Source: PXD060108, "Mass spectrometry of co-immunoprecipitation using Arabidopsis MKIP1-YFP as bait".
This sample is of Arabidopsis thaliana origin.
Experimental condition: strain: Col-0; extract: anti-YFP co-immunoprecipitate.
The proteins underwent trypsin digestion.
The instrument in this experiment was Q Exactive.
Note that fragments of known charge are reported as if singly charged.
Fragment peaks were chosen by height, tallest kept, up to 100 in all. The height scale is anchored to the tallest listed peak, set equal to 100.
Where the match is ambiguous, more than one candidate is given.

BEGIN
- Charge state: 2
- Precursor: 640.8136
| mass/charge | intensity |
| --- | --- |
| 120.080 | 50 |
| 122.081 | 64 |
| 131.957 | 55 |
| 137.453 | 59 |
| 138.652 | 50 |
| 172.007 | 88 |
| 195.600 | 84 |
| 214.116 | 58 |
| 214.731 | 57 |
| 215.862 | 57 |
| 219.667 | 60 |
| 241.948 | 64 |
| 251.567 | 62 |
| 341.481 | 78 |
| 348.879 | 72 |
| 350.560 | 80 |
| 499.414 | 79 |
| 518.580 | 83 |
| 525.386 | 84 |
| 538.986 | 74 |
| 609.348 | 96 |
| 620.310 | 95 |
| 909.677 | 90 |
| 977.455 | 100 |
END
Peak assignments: b7 at 977.46; F immonium at 120.08
Possible sequences:
  FRPWM(ox)DKER (toss-up, 60%)